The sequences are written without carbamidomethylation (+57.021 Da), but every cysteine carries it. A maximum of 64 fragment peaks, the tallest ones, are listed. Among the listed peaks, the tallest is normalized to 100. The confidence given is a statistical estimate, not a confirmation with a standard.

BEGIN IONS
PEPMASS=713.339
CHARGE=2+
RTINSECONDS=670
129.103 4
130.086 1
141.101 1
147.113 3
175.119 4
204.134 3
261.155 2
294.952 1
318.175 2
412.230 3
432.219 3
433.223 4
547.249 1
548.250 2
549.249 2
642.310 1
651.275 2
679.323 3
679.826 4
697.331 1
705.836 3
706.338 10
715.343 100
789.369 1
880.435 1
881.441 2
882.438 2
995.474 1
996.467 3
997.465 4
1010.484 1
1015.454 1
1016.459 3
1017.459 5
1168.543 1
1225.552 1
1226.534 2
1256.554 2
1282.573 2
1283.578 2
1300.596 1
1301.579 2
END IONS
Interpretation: APSRPPTGDDGGGGGK (high)
Monoisotopic mass: 1424.6644 Da; Share of listed intensity explained: 12%; Cleavages seen: 7 of 15; Taxon: Mus musculus; Neutral mass: 1424.663 Da; Order taken from the database: A1-R4, P5-D9
Peaks accounted for: 129.10 = y(1)-H2O+, 130.09 = y(1)-NH3+, 141.10 = a(2)+, 147.11 = y(1)+, 204.13 = y(2)+, 261.16 = y(3)+, 318.18 = y(4)+, 412.23 = b(4)+, 432.22 = y(6)+, 547.25 = y(7)+

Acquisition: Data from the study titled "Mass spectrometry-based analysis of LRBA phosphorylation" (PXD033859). The sample derives from Mus musculus. Sample details: strain: HEK293T; extract: trypsin digest. Enzyme used for proteolysis: trypsin. Tandem mass spectra were obtained on Orbitrap Fusion Lumos.